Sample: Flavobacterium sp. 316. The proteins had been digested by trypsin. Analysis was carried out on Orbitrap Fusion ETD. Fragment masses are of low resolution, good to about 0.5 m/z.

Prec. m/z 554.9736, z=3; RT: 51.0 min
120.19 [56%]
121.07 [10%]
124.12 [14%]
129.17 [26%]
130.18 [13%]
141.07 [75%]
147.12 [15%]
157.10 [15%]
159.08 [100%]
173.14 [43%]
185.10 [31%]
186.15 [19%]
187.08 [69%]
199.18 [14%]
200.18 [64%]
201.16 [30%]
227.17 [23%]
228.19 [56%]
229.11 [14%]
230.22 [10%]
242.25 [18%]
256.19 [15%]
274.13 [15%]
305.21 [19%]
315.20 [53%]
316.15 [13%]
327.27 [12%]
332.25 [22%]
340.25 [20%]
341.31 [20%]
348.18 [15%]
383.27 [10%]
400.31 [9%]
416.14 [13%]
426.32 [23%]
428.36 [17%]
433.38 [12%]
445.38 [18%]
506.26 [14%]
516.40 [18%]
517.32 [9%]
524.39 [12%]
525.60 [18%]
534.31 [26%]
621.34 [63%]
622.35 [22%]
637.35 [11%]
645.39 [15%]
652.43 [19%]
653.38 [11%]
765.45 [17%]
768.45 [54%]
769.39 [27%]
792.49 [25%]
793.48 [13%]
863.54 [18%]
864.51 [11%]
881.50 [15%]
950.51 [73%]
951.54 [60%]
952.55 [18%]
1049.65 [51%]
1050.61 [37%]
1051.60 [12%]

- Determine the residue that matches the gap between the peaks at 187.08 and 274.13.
  The two peaks differ by 87.05; this matches serine (S), residue mass 87.03.

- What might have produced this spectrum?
  GESLNIVSAFEALGKK
Assignment confidence: 0.99
Runners-up: none

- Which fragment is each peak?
  - 159.08: a_2
- 950.51: y_9
- 187.08: b_2
- 120.19: immonium F
- 315.20: y_3-NH3
- 1049.65: y_10
- 1050.61: y_10 isotope
- 792.49: y_7
- 332.25: y_3
- 516.40: y_5
- 525.60: y_10 2+
- 863.54: y_8
- 445.38: y_4
- 274.13: b_3
- 147.12: y_1
- 645.39: y_6
- 256.19: b_3-H2O
- 793.48: y_7 isotope
- 864.51: y_8 isotope

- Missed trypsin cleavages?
  It contains 1, located after K15.